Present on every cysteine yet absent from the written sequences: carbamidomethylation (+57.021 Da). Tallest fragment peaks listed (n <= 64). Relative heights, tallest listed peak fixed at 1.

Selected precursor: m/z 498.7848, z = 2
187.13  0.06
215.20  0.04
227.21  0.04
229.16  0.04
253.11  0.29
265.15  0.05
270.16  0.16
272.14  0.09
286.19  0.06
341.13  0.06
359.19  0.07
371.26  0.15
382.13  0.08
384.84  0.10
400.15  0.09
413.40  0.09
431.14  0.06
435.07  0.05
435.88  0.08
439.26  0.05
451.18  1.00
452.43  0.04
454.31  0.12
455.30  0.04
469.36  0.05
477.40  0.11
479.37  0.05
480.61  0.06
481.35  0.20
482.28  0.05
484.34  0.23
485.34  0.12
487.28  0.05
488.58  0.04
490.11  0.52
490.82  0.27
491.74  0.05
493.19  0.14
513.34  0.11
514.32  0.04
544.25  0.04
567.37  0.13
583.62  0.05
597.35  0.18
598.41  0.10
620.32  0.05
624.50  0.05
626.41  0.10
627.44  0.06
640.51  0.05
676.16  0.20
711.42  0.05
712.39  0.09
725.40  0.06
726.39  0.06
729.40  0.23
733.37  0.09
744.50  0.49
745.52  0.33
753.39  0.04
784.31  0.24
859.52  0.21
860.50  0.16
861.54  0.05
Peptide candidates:
1) HDFLLVPR (almost certain, 99%)
Modified residues: none; Elemental formula: C47H73N13O11; Calculated monoisotopic mass: 995.5553 Da; Precursor mass error: -0.2 ppm; Explained intensity: 33%; Cleavages seen: 6 of 7; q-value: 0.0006; Species: Homo sapiens; Observed mass: 995.555 Da; Peptide ends: one end was not made by the enzyme; Residues whose order the peaks leave open: P7-R8
Ion assignments: precursor-H2O(2+) = 490.11 | y6 = 744.50 | b2 = 253.11 | y4 = 484.34 | y7 = 859.52 | y5 = 597.35 | y3 = 371.26 | b4 = 513.34 | b5 = 626.41 | b3 = 400.15 | y2 = 272.14 | b3-H2O = 382.13 | b6 = 725.40 | b4+i = 514.32

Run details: This one is from Homo sapiens. Experimental condition: method: Orbitrap Fusion Lumos, trypsin digest, CID. Enzymatic digestion was performed using trypsin. Fragmentation mode: CID. Fragment tolerance: 0.5 m/z.